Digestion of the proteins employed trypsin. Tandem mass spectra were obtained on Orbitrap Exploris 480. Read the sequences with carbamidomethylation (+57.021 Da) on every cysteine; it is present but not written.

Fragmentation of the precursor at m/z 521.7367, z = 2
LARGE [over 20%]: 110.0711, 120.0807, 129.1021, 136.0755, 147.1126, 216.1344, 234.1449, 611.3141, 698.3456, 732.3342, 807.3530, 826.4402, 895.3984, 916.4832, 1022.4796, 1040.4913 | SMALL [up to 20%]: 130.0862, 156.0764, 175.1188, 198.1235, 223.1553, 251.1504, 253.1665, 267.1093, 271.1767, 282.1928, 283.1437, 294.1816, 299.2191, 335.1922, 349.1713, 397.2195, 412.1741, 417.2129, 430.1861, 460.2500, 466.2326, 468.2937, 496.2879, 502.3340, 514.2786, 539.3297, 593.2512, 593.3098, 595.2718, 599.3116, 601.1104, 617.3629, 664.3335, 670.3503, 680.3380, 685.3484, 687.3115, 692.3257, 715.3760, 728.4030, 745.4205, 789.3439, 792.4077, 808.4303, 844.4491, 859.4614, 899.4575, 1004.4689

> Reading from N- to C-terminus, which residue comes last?
That is lysine (K).

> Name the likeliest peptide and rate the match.
1. FYHEMSTK [high, 95%]

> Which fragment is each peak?
imm. H 110.0711
imm. F 120.0807
y1-H2O 129.1021
y1-NH3 130.0862
imm. Y 136.0755
y1 147.1126
a2 283.1437
y3 335.1922
b3-H2O 430.1861
y4 466.2326
y5 595.2718
y6 732.3342
y7 895.3984

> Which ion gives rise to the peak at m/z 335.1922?
The ion y3 accounts for m/z 335.1922: the last 3 residues (STK), charge 1+.

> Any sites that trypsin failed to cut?
Zero missed sites.

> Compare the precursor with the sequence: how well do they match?
m/z (calc) = 521.7368; error = -0.1 ppm.

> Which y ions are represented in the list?
y1, y3, y4, y5, y6 and y7.